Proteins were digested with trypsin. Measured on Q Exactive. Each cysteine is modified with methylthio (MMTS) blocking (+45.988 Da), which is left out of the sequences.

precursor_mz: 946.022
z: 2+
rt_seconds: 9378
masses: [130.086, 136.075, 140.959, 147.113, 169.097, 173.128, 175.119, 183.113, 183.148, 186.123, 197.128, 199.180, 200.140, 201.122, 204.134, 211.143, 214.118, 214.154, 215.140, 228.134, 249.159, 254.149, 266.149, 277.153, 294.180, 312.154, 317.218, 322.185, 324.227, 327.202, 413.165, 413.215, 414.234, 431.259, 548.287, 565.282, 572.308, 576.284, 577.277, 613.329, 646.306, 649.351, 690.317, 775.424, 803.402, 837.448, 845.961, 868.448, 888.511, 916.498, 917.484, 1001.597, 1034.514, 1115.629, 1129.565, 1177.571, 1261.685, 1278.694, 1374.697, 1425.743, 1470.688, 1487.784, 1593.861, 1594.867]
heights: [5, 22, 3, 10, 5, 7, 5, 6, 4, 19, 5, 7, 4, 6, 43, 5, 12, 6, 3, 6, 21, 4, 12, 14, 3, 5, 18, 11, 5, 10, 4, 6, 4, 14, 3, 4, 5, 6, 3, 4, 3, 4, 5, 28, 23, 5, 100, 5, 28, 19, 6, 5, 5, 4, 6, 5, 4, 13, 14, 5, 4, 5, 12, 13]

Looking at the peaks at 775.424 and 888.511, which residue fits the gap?
The peaks are 113.087 apart, matching leucine or isoleucine (L/I) with residue mass 113.084.

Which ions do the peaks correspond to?
y16²⁺ 845.961, y2 204.134, y9 888.511, y8 775.424, immonium Y 136.075, y2-H2O 186.123, y3 317.218, y4 431.259, y15 iso1 1594.867, y12 1278.694, internal-PPA 266.149, y15 1593.861, y1 147.113, a2 173.128, b2 201.122, internal-NI 228.134, b2-H2O 183.113, internal-PPAF 413.215, y16-NH3²⁺ 837.448, y10 1001.597, y1-NH3 130.086, internal-PA 169.097, internal-PPAFYN 690.317, internal-NI-CO 200.140, y12-NH3 1261.685, y11 1115.629, y4-NH3 414.234, b6 613.329

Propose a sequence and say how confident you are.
{"VTPPAFYNIIGSSINIGK": "99%"}

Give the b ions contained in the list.
b2 and b6.

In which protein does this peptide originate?
Alpha-1,2-mannosyltransferase MNN5 (MNN5, P46982), residues 278 to 295.

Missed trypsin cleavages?
Zero.

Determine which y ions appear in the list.
y1, y2, y3, y4, y8, y9, y10, y11, y12, y15 and y16.